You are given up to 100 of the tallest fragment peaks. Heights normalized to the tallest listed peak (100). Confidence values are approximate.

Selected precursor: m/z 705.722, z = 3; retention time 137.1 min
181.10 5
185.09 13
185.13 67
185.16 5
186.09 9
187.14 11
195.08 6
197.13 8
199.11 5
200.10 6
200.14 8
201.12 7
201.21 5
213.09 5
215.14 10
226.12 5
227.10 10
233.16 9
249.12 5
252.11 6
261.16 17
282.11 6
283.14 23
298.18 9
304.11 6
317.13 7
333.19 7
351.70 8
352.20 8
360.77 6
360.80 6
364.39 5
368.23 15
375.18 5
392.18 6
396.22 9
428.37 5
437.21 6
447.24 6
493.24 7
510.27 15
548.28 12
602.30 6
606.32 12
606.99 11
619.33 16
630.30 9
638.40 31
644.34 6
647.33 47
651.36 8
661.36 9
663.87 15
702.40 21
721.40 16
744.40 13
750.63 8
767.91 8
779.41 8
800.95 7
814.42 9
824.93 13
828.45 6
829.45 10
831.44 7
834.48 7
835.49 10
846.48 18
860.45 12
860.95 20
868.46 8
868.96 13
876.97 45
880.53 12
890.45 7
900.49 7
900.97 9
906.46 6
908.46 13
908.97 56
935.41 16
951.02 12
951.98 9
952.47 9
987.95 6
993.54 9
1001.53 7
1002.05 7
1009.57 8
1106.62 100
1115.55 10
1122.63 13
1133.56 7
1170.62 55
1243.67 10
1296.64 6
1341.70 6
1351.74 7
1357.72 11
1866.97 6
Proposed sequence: LTTAQIHDIYLGKITNWK
Est. probability: 90%
Modified residues: none
Formula: C98H155N25O27
Calculated monoisotopic mass: 2114.1524 Da
Share of listed intensity explained: 14%
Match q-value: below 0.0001
From protein: Phosphate-binding protein (CT0895, Q8KDZ9)
Organism: Chlorobaculum tepidum
Observed mass: 2114.144 Da
Marked peaks:
m/z 187.14: a2
m/z 197.13: b2-H2O
m/z 215.14: b2
m/z 298.18: b3-H2O
m/z 333.19: y2
m/z 447.24: y3
m/z 548.28: y4
m/z 644.34: y5-NH3
m/z 661.36: y5
m/z 744.40: y12²⁺
m/z 800.95: y13²⁺
m/z 829.45: y7-NH3
m/z 846.48: y7
m/z 900.49: y15²⁺
m/z 951.02: y16²⁺
m/z 993.54: b9
m/z 1001.53: y17²⁺
m/z 1122.63: y9

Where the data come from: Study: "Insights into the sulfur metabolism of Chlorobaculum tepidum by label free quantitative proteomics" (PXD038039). Sample species: Chlorobaculum tepidum TLS. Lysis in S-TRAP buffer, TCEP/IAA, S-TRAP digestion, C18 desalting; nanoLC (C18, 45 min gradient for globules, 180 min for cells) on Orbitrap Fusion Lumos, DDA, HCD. Experimental condition: material: whole cell lysate; time: 40 hours post incubation. Digestion of the proteins employed trypsin. Spectra were acquired by HCD fragmentation.